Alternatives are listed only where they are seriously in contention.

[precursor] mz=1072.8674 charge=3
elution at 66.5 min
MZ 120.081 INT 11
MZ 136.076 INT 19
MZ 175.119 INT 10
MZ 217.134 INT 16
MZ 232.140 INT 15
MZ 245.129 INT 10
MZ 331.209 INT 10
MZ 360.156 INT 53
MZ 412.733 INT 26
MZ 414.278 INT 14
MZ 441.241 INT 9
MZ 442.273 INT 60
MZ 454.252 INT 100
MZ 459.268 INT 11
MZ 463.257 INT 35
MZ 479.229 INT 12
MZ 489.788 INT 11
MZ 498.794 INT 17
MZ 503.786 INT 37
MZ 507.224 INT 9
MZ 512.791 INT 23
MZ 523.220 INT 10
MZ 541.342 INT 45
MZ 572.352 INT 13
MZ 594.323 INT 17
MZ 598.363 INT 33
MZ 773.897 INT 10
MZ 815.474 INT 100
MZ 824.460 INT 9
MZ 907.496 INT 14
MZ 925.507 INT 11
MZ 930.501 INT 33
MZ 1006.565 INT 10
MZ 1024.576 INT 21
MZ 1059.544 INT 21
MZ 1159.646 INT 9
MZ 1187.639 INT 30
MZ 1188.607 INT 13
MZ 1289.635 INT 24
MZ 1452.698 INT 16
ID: [TMTpro]-HVGPETVYPFDFAYTEEN[Deamidated]GSVLQVGR
Confidence: firm, 99%
Error: +2.1 ppm; Share of listed intensity explained: 94%; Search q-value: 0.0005; Source protein: N-sulphoglucosamine sulphohydrolase (SGSH, P51688); Protein positions: 125-150
Labelled peaks: 815.47 (y8) | 454.25 (b6-H2O^2) | 442.27 (b1) | 360.16 (int(PFD)) | 541.34 (b2) | 503.79 (b7-H2O^2) | 463.26 (b6^2) | 598.36 (b3) | 930.50 (y9) | 1187.64 (b8) | 412.73 (b5^2) | 1289.64 (y12) | 512.79 (b7^2) | 1024.58 (b7) | 1059.54 (y10) | 136.08 (imm(Y)) | 594.32 (b8^2) | 217.13 (int(PF-CO)) | 1452.70 (y13) | 232.14 (y2) | 414.28 (a1) | 907.50 (b6-H2O) | 572.35 (y5) | 925.51 (b6) | 459.27 (y4) | 120.08 (imm(F)) | 175.12 (y1) | 773.90 (b11^2) | 523.22 (int(YPFD)) | 1006.57 (b7-H2O) | 245.13 (int(PF)) | 331.21 (y3) | 507.22 (int(PFDF)) | 1159.65 (a8) | 824.46 (b5)

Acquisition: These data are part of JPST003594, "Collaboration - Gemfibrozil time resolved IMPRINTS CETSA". Sample origin: Homo sapiens. Recorded for this sample: strain: PC3; fraction: 7. The digestion used trypsin. Note that the data were acquired on Q Exactive with HCD fragmentation.